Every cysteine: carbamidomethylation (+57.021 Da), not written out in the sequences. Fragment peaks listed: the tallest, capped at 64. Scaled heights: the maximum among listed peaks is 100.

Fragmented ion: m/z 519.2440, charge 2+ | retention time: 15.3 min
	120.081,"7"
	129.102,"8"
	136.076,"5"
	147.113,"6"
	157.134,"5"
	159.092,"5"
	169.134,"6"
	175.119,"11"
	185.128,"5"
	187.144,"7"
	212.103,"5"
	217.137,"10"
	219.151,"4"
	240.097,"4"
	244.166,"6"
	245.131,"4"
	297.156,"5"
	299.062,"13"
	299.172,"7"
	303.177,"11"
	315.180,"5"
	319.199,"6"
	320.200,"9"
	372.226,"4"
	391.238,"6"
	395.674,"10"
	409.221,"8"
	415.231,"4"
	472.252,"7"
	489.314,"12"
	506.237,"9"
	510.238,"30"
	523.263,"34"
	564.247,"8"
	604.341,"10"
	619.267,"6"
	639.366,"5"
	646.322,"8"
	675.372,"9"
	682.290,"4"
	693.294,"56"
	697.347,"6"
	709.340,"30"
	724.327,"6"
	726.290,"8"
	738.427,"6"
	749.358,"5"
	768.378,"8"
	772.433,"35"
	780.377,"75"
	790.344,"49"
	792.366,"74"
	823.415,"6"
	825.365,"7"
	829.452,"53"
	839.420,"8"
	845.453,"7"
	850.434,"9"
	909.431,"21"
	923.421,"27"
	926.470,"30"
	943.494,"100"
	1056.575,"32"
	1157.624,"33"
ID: QEAWNAYR
Est. probability: 99%
Other contenders: none close
Modified residues: none | Elemental formula: C46H64N14O14 | Calculated mass: 1036.4726 Da | Matched intensity: 23% | Backbone bonds with an ion: 6 of 7 | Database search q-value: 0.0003 | Source protein: Uncharacterized protein (PPAR00522_LOCUS1627, A0A7S0YA53) | Protein positions: 182-189 | Measured neutral mass: 1036.473 Da
Ions assigned:
	120.081,"7" ?
	129.102,"8" ?
	136.076,"5" immonium Y
	147.113,"6" ?
	157.134,"5" ?
	159.092,"5" immonium W
	169.134,"6" ?
	175.119,"11" y1
	185.128,"5" ?
	187.144,"7" ?
	212.103,"5" ?
	217.137,"10" ?
	219.151,"4" ?
	240.097,"4" b2-H2O
	244.166,"6" ?
	245.131,"4" ?
	297.156,"5" ?
	299.062,"13" ?
	299.172,"7" ?
	303.177,"11" ?
	315.180,"5" ?
	319.199,"6" ?
	320.200,"9" ?
	372.226,"4" ?
	391.238,"6" ?
	395.674,"10" ?
	409.221,"8" y3
	415.231,"4" ?
	472.252,"7" ?
	489.314,"12" ?
	506.237,"9" y4-NH3
	510.238,"30" prec-H2O(2+)
	523.263,"34" y4
	564.247,"8" ?
	604.341,"10" ?
	619.267,"6" ?
	639.366,"5" ?
	646.322,"8" ?
	675.372,"9" ?
	682.290,"4" b6-H2O
	693.294,"56" ?
	697.347,"6" ?
	709.340,"30" y5
	724.327,"6" ?
	726.290,"8" ?
	738.427,"6" ?
	749.358,"5" ?
	768.378,"8" ?
	772.433,"35" ?
	780.377,"75" y6
	790.344,"49" ?
	792.366,"74" ?
	823.415,"6" ?
	825.365,"7" ?
	829.452,"53" ?
	839.420,"8" ?
	845.453,"7" ?
	850.434,"9" ?
	909.431,"21" y7
	923.421,"27" ?
	926.470,"30" ?
	943.494,"100" ?
	1056.575,"32" ?
	1157.624,"33" ?

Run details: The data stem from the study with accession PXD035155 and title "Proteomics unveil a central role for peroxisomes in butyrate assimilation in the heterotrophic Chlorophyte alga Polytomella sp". Sampled organism(s): Polytomella sp. SAG 198.80. Recorded for this sample: strain: SAG 198.80; material: cells; medium: HBP medium with butyrate (1 gC/L); time: exponential growth phase. The protease used was trypsin. The instrument was Q Exactive HF.